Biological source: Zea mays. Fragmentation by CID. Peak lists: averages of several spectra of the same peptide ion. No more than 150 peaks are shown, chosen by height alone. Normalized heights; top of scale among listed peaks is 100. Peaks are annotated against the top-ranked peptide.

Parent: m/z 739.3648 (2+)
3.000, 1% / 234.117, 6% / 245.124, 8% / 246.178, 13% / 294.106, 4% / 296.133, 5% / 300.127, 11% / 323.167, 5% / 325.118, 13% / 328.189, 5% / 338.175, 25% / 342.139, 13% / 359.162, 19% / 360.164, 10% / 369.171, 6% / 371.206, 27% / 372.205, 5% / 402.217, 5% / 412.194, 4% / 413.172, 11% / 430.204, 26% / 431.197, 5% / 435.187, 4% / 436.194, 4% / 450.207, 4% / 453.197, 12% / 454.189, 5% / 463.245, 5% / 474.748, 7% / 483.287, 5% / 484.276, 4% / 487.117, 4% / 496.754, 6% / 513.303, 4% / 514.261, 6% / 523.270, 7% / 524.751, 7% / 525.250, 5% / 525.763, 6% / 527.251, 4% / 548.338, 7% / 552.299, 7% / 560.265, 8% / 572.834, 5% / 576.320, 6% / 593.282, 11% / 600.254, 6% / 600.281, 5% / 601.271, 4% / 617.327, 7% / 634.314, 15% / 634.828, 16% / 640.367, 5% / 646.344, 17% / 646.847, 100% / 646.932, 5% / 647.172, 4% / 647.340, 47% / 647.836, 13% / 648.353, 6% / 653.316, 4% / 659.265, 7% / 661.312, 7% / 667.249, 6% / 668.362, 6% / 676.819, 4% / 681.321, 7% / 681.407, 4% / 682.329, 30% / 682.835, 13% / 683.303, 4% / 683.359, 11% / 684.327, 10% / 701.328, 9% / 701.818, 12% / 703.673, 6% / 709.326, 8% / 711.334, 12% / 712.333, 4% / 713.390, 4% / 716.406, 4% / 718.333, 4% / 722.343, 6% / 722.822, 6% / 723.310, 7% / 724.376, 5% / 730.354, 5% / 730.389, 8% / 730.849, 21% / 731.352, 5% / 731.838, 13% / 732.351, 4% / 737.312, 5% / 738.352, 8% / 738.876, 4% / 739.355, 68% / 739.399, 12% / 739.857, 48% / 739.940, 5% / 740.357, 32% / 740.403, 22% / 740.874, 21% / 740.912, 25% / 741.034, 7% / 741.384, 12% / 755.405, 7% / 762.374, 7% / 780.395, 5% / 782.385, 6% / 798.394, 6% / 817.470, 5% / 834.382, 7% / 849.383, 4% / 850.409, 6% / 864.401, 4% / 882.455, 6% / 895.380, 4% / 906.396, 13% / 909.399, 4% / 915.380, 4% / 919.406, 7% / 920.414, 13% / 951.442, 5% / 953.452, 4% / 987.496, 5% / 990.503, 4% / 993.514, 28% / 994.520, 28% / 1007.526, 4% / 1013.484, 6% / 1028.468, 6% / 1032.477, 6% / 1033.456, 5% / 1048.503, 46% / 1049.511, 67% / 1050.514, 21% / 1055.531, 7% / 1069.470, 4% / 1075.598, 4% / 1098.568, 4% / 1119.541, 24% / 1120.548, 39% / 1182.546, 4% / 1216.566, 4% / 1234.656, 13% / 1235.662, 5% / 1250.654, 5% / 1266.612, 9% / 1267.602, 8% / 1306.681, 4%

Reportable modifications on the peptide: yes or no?
Yes; deamidation on N10.

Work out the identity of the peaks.
338.175 -> y2; 342.139 -> b3-17; 359.162 -> b3; 360.164 -> b3 isotope; 412.194 -> b4-18; 413.172 -> b4-17; 430.204 -> b4; 431.197 -> b8-17^2+; 435.187 -> y3-18; 453.197 -> y3; 514.261 -> PFAPT internal; 524.751 -> y8^2+; 525.250 -> y8^2+ isotope; 527.251 -> b5; 560.265 -> y9^2+; 600.281 -> y4; 682.329 -> y11^2+; 682.835 -> y11^2+ isotope; 711.334 -> PTLHFN(+0.98) internal; 712.333 -> PTLHFN(+0.98) internal isotope; 724.376 -> b7-17; 730.354 -> precursor-18^2+; 730.849 -> precursor-17^2+; 731.352 -> precursor-17^2+ isotope; 737.312 -> y5; 739.355 -> precursor^2+; 739.857 -> precursor^2+ isotope; 740.357 -> precursor^2+ 2nd isotope; 850.409 -> y6; 951.442 -> y7; 1007.526 -> b9-18; 1048.503 -> y8; 1119.541 -> y9; 1266.612 -> y10; 1267.602 -> y10 isotope

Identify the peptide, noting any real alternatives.
NPFAPTLHFN(+0.98)YR (confidence 0.99)

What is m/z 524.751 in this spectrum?
The peak at m/z 524.751 comes from y8^2+, that is, the last 8 residues (PTLHFNYR), charge 2+.